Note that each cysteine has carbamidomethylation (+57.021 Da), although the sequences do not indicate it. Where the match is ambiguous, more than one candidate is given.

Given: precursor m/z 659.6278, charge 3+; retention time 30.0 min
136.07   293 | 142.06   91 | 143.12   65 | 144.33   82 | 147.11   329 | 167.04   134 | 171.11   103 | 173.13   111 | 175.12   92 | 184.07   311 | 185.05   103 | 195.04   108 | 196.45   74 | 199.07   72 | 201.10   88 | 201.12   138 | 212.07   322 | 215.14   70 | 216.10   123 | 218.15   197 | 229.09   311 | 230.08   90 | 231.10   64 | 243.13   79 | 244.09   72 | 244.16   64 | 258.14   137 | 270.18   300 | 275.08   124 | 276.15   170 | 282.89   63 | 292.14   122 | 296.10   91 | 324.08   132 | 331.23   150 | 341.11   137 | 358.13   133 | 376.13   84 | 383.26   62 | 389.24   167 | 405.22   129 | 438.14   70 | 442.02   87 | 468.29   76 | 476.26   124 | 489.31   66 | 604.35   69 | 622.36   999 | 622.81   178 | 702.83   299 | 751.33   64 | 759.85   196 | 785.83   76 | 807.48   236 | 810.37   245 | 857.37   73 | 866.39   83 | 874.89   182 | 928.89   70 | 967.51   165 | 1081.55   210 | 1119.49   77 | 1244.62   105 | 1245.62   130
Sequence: NNETNCYNCGKPGHLAK - very strong, 99%
Mods: only the fixed ones | Calculated mass: 1975.8629 Da | Precursor mass error: -0.7 ppm | Matched intensity: 64% | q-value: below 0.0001 | Observed mass: 1975.862 Da
Peaks accounted for:
- immonium Y, 136.07
- y1, 147.11
- a2, 201.10
- y2-NH3, 201.12
- b2-NH3, 212.07
- int TN, 216.10
- y2, 218.15
- b2, 229.09
- int ET, 231.10
- int NE, 244.09
- int NC, 275.08
- int PGH, 292.14
- y3, 331.23
- b3-NH3, 341.11
- b3, 358.13
- int TNC, 376.13
- int PGHL, 405.22
- int NCY, 438.14
- y4, 468.29
- int PGHLA, 476.26
- y6, 622.36
- y11++, 622.81
- y12++, 702.83
- y13-NH3++, 751.33
- y13++, 759.85
- y8, 807.48
- y14++, 810.37
- y15++, 874.89
- y9, 967.51
- y10, 1081.55
- y11, 1244.62
- y11 iso1, 1245.62

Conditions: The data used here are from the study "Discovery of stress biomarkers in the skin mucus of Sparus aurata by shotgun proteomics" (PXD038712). organism=Sparus aurata. The sample: material: skin mucus; treatment: hypoxia. Enzyme used for proteolysis: trypsin. Mass spectrometer: Q Exactive.